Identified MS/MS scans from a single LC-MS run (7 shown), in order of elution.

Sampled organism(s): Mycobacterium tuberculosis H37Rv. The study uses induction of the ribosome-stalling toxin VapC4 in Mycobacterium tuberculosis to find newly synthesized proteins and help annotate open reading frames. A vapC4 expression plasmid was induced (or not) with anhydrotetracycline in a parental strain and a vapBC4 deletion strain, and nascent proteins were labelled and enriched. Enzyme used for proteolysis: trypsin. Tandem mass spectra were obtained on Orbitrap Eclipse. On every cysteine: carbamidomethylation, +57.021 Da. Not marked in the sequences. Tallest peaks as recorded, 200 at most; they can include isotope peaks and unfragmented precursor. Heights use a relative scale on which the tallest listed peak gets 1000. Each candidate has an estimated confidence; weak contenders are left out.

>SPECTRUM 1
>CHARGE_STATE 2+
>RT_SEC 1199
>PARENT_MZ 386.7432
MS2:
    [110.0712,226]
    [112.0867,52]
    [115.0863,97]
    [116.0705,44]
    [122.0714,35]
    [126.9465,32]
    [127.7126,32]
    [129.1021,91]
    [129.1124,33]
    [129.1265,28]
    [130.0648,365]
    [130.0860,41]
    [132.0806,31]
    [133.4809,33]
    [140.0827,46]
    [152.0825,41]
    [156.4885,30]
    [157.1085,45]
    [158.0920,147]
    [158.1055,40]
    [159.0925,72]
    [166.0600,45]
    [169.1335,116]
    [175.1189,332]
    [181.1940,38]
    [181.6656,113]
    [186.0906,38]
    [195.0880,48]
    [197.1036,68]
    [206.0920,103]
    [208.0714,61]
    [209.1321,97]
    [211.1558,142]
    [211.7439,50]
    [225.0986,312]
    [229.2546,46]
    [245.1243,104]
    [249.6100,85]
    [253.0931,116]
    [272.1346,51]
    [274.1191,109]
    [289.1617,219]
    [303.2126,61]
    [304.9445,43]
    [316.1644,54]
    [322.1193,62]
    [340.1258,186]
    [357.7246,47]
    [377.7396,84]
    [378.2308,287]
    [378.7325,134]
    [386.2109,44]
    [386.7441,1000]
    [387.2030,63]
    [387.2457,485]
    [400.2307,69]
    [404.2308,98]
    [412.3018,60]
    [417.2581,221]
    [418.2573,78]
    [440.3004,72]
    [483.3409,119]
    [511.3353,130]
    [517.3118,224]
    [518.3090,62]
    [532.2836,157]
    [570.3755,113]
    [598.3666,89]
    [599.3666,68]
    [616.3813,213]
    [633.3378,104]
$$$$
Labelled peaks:
m/z 112.0867: R-NH3 immonium
m/z 129.1124: a1
m/z 157.1085: y1-H2O
m/z 158.0920: y1-NH3
m/z 175.1189: y1
m/z 245.1243: y2-NH3
m/z 316.1644: y3-NH3
m/z 377.7396: parent-H2O(2+)
m/z 378.2308: parent-NH3(2+)
m/z 378.7325: parent-NH3(2+)+i
m/z 386.7441: parent(2+)
m/z 387.2457: parent(2+)+i
m/z 404.2308: y4
m/z 412.3018: a4
m/z 440.3004: b4
m/z 483.3409: a5
m/z 511.3353: b5
m/z 517.3118: y5
m/z 570.3755: a6
m/z 598.3666: b6
m/z 599.3666: b6+i
m/z 616.3813: y6
Possible peptides: {"RVLAASR": "99%"}
Another precursor seems to contribute: SHDWTDNRK, 3+, precursor 386.85. Ions: b2 225.0986, y2 303.2126, b3 340.1258, y3 417.2581, y4 532.2836, y5 633.3378

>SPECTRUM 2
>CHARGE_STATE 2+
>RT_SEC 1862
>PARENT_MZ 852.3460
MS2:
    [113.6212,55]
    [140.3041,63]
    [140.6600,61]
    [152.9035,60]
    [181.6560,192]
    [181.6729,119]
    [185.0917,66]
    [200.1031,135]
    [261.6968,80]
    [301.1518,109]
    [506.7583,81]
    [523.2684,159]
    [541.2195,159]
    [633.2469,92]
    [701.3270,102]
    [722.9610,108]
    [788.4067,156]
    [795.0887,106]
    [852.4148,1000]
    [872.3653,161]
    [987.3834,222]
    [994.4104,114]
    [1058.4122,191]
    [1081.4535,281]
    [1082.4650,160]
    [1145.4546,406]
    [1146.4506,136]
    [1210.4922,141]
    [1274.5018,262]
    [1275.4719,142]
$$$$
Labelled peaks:
m/z 200.1031: int. AQ
m/z 301.1518: int. TAQ
m/z 523.2684: y4
m/z 541.2195: b5-H2O
m/z 872.3653: y7
m/z 987.3834: y8
m/z 1058.4122: y9
m/z 1081.4535: y10-CH4SO
m/z 1082.4650: y10-CH4SO+i
m/z 1145.4546: y10
m/z 1146.4506: y10+i
m/z 1274.5018: y11
Possible peptides: {"ETAQESADSM(ox)DANYR": "90%"}

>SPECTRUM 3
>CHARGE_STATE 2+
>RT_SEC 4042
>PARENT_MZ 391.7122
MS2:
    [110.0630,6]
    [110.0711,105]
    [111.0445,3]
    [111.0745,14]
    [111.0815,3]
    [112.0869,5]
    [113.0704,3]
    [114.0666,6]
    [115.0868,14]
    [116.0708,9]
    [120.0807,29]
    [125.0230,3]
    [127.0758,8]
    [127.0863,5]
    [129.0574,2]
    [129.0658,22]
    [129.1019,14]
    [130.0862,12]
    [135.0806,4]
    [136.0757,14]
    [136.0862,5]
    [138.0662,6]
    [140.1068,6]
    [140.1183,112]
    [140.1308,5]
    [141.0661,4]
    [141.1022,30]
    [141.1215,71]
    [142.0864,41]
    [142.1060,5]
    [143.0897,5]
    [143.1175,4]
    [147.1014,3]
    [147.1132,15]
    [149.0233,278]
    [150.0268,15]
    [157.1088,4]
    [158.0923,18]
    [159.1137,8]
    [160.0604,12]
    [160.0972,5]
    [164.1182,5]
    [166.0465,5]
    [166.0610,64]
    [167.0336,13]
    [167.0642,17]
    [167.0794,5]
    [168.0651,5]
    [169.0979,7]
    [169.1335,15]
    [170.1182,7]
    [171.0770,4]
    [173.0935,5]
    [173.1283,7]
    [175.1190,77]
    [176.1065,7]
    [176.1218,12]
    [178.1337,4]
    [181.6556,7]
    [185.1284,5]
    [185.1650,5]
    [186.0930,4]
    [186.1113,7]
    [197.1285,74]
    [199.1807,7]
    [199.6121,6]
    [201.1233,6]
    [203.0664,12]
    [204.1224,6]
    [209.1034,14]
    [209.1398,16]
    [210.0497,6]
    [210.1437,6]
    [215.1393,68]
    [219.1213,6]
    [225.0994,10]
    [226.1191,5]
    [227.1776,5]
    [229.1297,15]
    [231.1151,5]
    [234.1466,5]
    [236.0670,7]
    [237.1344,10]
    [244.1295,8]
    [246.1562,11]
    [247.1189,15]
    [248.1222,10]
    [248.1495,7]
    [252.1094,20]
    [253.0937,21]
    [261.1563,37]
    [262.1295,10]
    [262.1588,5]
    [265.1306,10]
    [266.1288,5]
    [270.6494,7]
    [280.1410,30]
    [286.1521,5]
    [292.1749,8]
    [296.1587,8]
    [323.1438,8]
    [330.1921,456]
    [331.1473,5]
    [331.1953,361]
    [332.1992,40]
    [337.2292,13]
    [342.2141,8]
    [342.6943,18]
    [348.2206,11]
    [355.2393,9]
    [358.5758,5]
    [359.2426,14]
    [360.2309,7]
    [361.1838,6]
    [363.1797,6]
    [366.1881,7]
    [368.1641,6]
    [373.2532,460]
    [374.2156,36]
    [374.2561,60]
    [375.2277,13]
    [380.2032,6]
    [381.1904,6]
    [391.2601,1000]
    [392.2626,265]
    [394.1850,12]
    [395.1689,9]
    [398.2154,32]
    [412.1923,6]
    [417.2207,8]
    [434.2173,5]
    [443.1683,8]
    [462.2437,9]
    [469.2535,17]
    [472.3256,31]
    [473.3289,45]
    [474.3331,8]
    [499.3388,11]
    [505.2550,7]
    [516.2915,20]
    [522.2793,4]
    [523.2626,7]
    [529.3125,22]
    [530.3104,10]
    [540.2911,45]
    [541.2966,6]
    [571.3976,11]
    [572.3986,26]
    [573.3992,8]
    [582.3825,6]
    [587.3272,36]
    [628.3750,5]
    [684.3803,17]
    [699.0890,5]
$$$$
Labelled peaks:
m/z 110.0711: H immonium
m/z 111.0745: H immonium+i
m/z 129.1019: y1-H2O
m/z 130.0862: y1-NH3
m/z 147.1132: y1
m/z 215.1393: a2
m/z 244.1295: y2-NH3
m/z 261.1563: y2
m/z 262.1588: y2+i
m/z 270.6494: y5(2+)
m/z 296.1587: b3-H2O
m/z 380.2032: y3-H2O
m/z 381.1904: y3-NH3
m/z 398.2154: y3
m/z 469.2535: y4
m/z 523.2626: y5-NH3
m/z 540.2911: y5
m/z 541.2966: y5+i
Possible peptides: {"EIAAHNK": "90%"}

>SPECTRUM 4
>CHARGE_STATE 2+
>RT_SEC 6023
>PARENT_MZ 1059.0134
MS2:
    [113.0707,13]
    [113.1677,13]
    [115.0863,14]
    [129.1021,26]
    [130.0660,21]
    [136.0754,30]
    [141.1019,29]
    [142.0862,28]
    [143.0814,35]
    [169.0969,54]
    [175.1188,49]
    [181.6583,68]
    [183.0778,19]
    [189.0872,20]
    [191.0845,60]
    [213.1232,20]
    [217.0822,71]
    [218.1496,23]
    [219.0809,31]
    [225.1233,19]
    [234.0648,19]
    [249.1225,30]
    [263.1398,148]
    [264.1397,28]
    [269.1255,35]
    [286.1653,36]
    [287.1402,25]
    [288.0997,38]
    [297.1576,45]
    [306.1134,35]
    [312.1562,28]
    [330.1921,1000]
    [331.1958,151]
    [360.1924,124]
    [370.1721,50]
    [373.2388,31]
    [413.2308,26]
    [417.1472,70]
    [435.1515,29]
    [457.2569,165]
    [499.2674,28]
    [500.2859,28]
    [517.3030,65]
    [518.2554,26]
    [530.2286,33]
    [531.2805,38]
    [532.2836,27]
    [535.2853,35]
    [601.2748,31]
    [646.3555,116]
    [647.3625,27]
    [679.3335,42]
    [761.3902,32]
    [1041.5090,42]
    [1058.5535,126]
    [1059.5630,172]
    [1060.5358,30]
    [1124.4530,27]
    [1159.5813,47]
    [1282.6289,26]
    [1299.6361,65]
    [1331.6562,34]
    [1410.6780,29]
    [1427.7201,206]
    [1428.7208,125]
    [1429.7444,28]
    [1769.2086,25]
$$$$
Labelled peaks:
m/z 129.1021: y1-H2O
m/z 191.0845: a2
m/z 219.0809: b2
m/z 269.1255: int. PGN
m/z 288.0997: b3-H2O
m/z 297.1576: int. AAPG
m/z 306.1134: b3
m/z 370.1721: int. PGNT
m/z 417.1472: b4-H2O
m/z 435.1515: b4
m/z 500.2859: y4-NH3
m/z 517.3030: y4
m/z 530.2286: b5-H2O
m/z 601.2748: b6-H2O
m/z 646.3555: y5
m/z 647.3625: y5+i
m/z 761.3902: y6
m/z 1041.5090: y9-NH3
m/z 1159.5813: y10
m/z 1410.6780: y13-NH3
m/z 1427.7201: y13
m/z 1428.7208: y13+i
Possible peptides: {"SMSELAAPGNTPSLDEVRDK": "90%"}

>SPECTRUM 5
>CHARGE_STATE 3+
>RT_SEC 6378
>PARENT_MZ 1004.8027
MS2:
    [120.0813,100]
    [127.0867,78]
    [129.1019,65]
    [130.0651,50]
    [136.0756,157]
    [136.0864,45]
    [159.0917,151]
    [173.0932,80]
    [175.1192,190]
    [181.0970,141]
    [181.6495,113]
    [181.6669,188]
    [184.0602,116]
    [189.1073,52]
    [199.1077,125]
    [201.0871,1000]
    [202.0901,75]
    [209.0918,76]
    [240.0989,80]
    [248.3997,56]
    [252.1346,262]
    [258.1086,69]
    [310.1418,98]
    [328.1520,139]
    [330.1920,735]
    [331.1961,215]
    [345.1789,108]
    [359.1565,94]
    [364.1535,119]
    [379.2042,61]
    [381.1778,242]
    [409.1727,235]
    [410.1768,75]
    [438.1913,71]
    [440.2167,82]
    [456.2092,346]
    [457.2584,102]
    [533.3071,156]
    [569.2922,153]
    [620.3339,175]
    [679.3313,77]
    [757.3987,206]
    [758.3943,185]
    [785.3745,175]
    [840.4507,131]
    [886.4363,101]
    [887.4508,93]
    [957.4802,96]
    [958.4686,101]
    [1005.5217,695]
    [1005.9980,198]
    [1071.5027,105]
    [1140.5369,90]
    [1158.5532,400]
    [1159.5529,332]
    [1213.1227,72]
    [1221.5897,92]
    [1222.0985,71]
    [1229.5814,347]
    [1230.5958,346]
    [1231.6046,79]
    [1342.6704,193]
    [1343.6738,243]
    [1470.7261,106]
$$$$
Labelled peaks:
m/z 136.0756: Y immonium
m/z 159.0917: W immonium
m/z 175.1192: y1
m/z 181.0970: a2
m/z 209.0918: b2
m/z 252.1346: a3
m/z 310.1418: int. PTE-H2O
m/z 328.1520: int. PTE
m/z 359.1565: int. TEQ
m/z 364.1535: int. AEY
m/z 379.2042: y7(2+)
m/z 381.1778: a4
m/z 409.1727: b4
m/z 410.1768: b4+i
m/z 456.2092: int. PTEQ
m/z 533.3071: y5
m/z 569.2922: int. PTEQI
m/z 620.3339: y6
m/z 757.3987: y7
m/z 886.4363: y8
m/z 957.4802: y9
m/z 1071.5027: y10
m/z 1140.5369: b10
m/z 1158.5532: y11
m/z 1159.5529: y11+i
m/z 1229.5814: y12
m/z 1342.6704: y13
m/z 1343.6738: y13+i
m/z 1470.7261: y14
Possible peptides: {"(pyro)-QPAEYPTEQITDWQLASNAEHSSTGLR": "99%"}

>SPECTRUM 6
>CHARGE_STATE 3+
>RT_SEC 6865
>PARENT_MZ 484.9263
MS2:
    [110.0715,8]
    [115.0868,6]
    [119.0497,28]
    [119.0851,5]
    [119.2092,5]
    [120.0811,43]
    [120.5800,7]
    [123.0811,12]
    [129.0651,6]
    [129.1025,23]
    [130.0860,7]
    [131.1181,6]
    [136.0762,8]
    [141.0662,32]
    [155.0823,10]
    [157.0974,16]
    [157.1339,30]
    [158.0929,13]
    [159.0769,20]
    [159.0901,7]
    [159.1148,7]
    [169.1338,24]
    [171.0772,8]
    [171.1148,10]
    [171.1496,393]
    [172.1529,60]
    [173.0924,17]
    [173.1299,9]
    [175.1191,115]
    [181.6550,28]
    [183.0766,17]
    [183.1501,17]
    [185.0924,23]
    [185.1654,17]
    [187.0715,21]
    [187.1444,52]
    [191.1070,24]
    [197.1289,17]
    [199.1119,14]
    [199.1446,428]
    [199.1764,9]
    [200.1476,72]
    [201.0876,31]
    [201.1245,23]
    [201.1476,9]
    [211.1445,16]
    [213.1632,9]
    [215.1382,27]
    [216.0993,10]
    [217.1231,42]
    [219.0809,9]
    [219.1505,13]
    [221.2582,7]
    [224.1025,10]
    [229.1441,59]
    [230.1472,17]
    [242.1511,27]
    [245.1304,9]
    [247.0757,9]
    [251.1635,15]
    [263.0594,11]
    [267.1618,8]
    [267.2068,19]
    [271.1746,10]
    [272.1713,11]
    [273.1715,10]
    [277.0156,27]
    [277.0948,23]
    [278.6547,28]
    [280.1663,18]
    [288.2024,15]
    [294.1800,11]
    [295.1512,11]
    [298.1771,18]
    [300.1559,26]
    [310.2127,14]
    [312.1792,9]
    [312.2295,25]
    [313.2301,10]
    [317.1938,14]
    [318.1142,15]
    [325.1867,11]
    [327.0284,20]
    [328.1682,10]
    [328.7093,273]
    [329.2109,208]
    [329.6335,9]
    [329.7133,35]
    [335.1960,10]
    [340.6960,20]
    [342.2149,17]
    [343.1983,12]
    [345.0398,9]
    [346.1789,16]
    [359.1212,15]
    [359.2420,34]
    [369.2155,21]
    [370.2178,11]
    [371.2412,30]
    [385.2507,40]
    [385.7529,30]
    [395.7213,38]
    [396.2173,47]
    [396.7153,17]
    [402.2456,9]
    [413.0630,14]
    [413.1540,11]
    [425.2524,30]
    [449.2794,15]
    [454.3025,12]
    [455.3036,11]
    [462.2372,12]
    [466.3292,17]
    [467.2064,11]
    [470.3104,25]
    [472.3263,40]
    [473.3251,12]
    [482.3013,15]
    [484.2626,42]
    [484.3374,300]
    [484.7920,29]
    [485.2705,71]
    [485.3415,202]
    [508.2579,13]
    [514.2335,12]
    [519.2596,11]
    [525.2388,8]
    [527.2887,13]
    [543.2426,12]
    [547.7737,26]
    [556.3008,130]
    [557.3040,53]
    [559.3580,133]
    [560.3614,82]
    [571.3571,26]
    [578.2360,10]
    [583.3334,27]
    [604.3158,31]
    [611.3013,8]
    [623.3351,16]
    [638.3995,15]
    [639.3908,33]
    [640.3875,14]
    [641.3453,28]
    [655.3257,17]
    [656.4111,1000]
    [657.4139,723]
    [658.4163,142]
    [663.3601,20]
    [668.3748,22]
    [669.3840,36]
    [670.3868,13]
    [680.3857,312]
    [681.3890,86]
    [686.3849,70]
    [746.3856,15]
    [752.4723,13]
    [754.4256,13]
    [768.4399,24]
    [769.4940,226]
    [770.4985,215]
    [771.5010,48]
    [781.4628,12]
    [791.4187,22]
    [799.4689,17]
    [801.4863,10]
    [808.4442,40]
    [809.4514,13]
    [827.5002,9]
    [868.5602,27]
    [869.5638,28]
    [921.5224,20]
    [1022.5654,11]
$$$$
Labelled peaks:
m/z 110.0715: H immonium
m/z 158.0929: y1-NH3
m/z 159.0769: a2
m/z 175.1191: y1
m/z 187.0715: b2
m/z 295.1512: y2-NH3
m/z 312.1792: y2
m/z 318.1142: b3
m/z 340.6960: y6(2+)
m/z 395.7213: y7-H2O(2+)
m/z 514.2335: b5-H2O
m/z 583.3334: y5
m/z 663.3601: y6-NH3
m/z 680.3857: y6
m/z 681.3890: y6+i
m/z 791.4187: y7-NH3
m/z 808.4442: y7
m/z 809.4514: y7+i
m/z 921.5224: y8
Possible peptides: {"ADMLTLQPVTAHR": "90%"}
Another precursor seems to contribute: VVIPSLALR, 2+, precursor 484.32. Ions: b2 199.1446, y2 288.2024, b3 312.2295, y3 359.2420, y4 472.3263, y5 559.3580, y6 656.4111, y7 769.4940, y8 868.5602

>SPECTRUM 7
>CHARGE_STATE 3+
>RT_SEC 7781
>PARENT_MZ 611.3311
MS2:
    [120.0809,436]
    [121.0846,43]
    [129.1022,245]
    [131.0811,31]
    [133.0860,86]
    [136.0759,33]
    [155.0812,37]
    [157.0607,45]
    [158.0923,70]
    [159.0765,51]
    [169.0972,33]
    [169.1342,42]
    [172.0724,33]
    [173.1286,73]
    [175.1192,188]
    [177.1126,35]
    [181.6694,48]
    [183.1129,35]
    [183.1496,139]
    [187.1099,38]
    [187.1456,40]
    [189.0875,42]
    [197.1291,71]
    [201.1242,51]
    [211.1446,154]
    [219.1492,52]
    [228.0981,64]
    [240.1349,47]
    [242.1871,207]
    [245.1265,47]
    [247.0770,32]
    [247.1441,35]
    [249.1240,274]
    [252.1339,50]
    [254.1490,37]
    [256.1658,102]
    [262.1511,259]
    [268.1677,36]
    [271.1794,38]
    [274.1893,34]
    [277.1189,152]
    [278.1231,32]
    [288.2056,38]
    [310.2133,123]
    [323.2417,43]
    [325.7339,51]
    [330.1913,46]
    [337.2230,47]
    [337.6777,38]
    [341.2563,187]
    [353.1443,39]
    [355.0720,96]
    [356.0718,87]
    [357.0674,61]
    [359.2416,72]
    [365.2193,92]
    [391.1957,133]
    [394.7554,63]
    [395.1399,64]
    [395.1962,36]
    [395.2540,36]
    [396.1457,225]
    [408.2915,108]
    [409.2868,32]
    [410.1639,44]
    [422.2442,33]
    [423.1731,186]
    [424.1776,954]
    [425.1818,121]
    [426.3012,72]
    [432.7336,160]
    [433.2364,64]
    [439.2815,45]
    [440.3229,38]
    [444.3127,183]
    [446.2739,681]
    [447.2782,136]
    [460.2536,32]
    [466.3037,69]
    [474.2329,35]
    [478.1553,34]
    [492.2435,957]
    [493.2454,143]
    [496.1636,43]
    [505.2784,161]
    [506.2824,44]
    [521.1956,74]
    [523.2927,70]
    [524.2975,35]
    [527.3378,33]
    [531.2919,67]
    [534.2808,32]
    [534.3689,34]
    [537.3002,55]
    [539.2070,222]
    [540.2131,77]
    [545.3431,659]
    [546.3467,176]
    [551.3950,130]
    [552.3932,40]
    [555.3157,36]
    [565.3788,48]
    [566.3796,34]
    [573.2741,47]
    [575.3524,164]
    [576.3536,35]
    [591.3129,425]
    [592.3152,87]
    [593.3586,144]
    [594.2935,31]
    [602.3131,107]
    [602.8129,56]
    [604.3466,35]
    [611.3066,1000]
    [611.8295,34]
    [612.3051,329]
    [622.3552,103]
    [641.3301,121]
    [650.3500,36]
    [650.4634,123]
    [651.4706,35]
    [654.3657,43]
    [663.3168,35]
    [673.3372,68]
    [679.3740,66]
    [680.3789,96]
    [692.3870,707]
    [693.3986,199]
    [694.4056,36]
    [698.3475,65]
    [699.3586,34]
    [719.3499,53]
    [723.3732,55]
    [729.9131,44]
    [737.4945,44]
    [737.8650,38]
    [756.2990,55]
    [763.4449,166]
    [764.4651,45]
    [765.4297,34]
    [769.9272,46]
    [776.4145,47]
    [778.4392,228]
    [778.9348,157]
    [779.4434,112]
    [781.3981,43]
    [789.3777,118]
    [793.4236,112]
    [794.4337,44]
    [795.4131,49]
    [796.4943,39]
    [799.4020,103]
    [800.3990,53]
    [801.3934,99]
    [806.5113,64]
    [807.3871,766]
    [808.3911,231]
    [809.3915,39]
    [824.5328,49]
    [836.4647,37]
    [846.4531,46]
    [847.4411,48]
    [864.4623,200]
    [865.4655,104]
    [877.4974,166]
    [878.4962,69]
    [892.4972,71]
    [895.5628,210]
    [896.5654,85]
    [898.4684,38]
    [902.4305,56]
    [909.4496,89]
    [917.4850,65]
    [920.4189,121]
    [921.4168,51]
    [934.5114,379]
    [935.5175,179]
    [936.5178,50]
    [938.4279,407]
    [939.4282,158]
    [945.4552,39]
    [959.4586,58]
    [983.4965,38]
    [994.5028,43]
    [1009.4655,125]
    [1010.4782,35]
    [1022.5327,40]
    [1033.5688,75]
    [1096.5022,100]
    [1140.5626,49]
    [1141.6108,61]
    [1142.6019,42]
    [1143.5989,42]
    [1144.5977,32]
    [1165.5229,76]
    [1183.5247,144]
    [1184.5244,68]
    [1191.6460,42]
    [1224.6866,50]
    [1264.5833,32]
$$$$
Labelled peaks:
m/z 120.0809: F immonium
m/z 121.0846: F immonium+i
m/z 158.0923: y1-NH3
m/z 175.1192: y1
m/z 249.1240: a2
m/z 252.1339: int. PPG
m/z 268.1677: int. PGI
m/z 271.1794: y2-NH3
m/z 277.1189: b2
m/z 278.1231: b2+i
m/z 288.2056: y2
m/z 359.2416: y3
m/z 365.2193: int. PPGI
m/z 446.2739: y4
m/z 447.2782: y4+i
m/z 527.3378: y5-H2O
m/z 545.3431: y5
m/z 546.3467: y5+i
m/z 641.3301: b6
m/z 698.3475: b7
m/z 729.9131: y15(2+)
m/z 763.4449: y7
m/z 769.9272: y16-NH3(2+)
m/z 778.4392: y16(2+)
m/z 778.9348: y16(2+)+i
m/z 779.4434: y16(2+)+2i
m/z 781.3981: b8-H2O
m/z 799.4020: b8
m/z 800.3990: b8+i
m/z 877.4974: y8
m/z 878.4962: y8+i
m/z 898.4684: b9
m/z 917.4850: y9-NH3
m/z 934.5114: y9
m/z 935.5175: y9+i
m/z 936.5178: y9+2i
m/z 1033.5688: y10
m/z 1140.5626: b12
m/z 1191.6460: y12
Possible peptides: {"FEPPGIGTVGNAFVSALR": "99%"}
Another precursor seems to contribute: LKVPLVSSAMDTVTESR, 3+, precursor 611.66. Ions: b2 242.1871, y2 262.1511, b3 341.2563, y3 391.1957, y4 492.2435, b5 551.3950, y5 591.3129, b6 650.4634, b7 737.4945, y7 807.3871, b9 895.5628, y8 938.4279, y9 1009.4655, y10 1096.5022, y11 1183.5247